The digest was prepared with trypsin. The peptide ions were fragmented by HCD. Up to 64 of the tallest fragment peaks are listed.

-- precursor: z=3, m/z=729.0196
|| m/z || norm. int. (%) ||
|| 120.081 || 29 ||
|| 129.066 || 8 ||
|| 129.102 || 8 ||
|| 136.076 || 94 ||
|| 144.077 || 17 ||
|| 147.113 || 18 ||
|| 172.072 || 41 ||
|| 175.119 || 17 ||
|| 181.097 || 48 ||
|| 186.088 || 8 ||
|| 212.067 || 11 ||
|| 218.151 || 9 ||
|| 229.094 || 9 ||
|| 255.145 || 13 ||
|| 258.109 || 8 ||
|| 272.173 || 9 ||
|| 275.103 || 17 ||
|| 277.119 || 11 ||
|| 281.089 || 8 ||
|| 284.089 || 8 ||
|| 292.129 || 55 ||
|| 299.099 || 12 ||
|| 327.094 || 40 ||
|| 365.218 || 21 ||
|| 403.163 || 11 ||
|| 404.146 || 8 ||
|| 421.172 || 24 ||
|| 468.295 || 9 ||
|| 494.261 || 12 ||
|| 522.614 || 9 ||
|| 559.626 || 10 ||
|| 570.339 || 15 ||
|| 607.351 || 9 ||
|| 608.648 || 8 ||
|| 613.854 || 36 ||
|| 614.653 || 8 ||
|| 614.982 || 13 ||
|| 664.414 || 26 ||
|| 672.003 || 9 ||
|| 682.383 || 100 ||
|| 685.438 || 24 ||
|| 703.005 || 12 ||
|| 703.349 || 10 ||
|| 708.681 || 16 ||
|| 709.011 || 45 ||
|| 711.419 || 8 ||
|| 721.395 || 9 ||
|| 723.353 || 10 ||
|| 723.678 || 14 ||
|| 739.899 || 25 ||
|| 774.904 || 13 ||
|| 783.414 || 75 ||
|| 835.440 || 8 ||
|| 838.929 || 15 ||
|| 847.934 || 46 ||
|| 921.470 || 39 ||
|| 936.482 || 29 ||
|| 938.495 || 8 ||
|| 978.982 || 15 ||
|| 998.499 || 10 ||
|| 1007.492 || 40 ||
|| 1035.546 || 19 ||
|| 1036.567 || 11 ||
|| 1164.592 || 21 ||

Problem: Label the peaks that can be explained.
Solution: 120.081: immonium F, 136.076: immonium Y, 144.077: a1, 172.072: b1, 175.119: y1, 212.067: b2-NH3, 229.094: b2, 255.145: y2-NH3, 272.173: y2, 277.119: int. FE, 327.094: b3-NH3, 468.295: y4, 570.339: y10++, 613.854: y11++, 614.653: y16+++, 614.982: y16+++ isotope, 664.414: y6, 672.003: y18+++, 682.383: y12++, 739.899: y13++, 774.904: y14-NH3++, 783.414: y14++, 838.929: y15-H2O++, 847.934: y15++, 921.470: y16++, 978.982: y17++, 1007.492: y18++

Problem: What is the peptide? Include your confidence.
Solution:
- (carb)-QGDFESDHSGYVRPVPVPR (99%)